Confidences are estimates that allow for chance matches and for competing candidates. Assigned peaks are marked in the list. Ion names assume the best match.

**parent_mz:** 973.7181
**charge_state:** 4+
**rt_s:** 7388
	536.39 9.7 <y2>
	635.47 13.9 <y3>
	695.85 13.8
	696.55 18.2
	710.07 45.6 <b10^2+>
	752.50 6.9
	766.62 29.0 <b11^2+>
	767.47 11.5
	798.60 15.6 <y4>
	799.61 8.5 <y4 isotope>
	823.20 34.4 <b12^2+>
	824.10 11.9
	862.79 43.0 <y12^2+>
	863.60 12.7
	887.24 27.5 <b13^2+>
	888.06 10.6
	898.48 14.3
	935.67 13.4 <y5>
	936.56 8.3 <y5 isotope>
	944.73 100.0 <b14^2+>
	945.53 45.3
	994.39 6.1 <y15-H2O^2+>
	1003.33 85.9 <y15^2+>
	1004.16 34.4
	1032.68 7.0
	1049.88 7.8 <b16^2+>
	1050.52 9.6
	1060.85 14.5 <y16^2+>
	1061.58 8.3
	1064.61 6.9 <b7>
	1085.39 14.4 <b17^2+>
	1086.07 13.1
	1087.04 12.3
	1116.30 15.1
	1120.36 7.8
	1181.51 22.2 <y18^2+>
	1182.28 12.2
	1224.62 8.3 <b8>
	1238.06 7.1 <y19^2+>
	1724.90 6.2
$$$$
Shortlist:
1. [+229.1629]-QSLSC[+57.0215]C[+57.0215]VC[+57.0215]GHLLQDPIAPTNSTC[+57.0215]QHYVC[+57.0215]K[+229.1629], 0.90
PTMs: a TMT 6/10/11-plex tag on the N-terminus, carbamidomethylation on C5, carbamidomethylation on C6, carbamidomethylation on C8, carbamidomethylation on C23, carbamidomethylation on C28 and a TMT 6/10/11-plex tag on K29
Molecular formula: C157[13C]8H265N45[15N]2O51S5
Calculated monoisotopic mass: 3890.8400 Da
Precursor error: +0.8 ppm
Bond coverage: 13 of 28
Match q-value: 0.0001
From protein: E3 ubiquitin-protein ligase MSL2 (MSL2, Q9HCI7)
Location: 40-68
Taxon: Homo sapiens
Precursor neutral mass: 3890.843 Da
Stretches of unproven order: Q1-V7, G9-H10, P15-I16, P18-Q24, C28-K29

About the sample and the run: Origin (species): Homo sapiens. Recorded for this sample: run type: fraction series; strain: Jurkat; material: cells; health: T-cell acute lymphoblastic leukemia cell line; time: 4 hours; tmt channels: vehicle (DMSO) x3, ALV1 1 µM, ALV2 1 µM; fraction: 19. Proteolysis was carried out with trypsin. Peptides were fragmented with CID and the spectra were recorded on Orbitrap Fusion Lumos. MS2 resolution: low (0.5 m/z tolerance).